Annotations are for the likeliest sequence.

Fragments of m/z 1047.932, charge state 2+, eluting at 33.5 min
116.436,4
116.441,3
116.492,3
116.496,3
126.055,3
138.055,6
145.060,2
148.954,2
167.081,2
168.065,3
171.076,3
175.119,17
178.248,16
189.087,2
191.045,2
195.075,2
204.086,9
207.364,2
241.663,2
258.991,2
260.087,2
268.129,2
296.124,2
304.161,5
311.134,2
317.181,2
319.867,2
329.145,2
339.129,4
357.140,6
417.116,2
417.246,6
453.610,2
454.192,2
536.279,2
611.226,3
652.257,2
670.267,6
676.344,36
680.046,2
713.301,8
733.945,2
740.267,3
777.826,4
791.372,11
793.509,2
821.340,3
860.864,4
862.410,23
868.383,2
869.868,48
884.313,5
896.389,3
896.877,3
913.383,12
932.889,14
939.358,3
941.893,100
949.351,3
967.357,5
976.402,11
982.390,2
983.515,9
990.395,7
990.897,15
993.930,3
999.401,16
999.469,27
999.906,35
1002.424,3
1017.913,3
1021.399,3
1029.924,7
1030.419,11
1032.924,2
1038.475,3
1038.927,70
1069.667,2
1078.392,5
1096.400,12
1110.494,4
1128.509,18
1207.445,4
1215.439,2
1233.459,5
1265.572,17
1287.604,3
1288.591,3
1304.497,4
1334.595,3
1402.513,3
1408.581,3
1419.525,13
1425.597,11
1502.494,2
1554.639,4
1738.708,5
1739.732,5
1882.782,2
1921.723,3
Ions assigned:
| m/z | ion |
|---|---|
| 175.119 | y1 |
| 304.161 | y2 |
| 417.246 | y3 |
| 676.344 | y5 |
| 791.372 | y6 |
| 862.410 | y7 |
| 999.469 | y8 |
| 1128.509 | y9 |
| 1265.572 | y10 |
| 1425.597 | y11 |
| 713.301 | y11^2+ |
| 1554.639 | y12 |
| 777.826 | y12^2+ |
| 821.340 | y13^2+ |
| 869.868 | y14^2+ |
| 913.383 | y15^2+ |
| 1882.782 | y16 |
| 941.893 | y16^2+ |
| 999.401 | y17^2+ |
| 357.140 | b4 |
| 454.192 | b5 |
| 670.267 | b7 |
| 967.357 | b9 |
| 1096.400 | b10 |
| 1233.459 | b11 |
| 1304.497 | b12 |
| 1419.525 | b13 |
| 1110.494 | y9-H2O |
| 1408.581 | y11-NH3 |
| 860.864 | y14-H2O^2+ |
| 932.889 | y16-H2O^2+ |
| 990.395 | y17-H2O^2+ |
| 990.897 | y17-NH3^2+ |
| 195.075 | b2-H2O |
| 339.129 | b4-H2O |
| 652.257 | b7-H2O |
| 949.351 | b9-H2O |
| 1078.392 | b10-H2O |
| 1215.439 | b11-H2O |
| 329.145 | a4 |
| 939.358 | a9 |
| 1038.927 | p-H2O^2+ |
| 145.060 | internal GS |
| 260.087 | internal DGS |
| 611.226 | internal PSEC(+57.02)H |
| 740.267 | internal PSEC(+57.02)HE |
| 999.906 | y17^2+ isotope |
Ranked matches: {"PDGSPSEC(+57.02)HEHADC(+57.02)VLER": "99%"}
PTMs: carbamidomethylation on C8 and carbamidomethylation on C14 | Theoretical neutral mass: 2093.8531 Da | Matched intensity: 76% | Bonds covered: 16 of 17 | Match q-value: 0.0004 | Source protein: Cartilage oligomeric matrix protein (COMP, P49747) | Protein positions: 230-247

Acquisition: organism=Homo sapiens. Sample conditions: material: intervertebral disc; extract: 4M guanidine hydrochloride extract, tryptic peptides; fraction: high pH reversed-phase fraction 2. enzyme=trypsin. For these measurements the instrument was Orbitrap Fusion Lumos and fragmentation was done by HCD.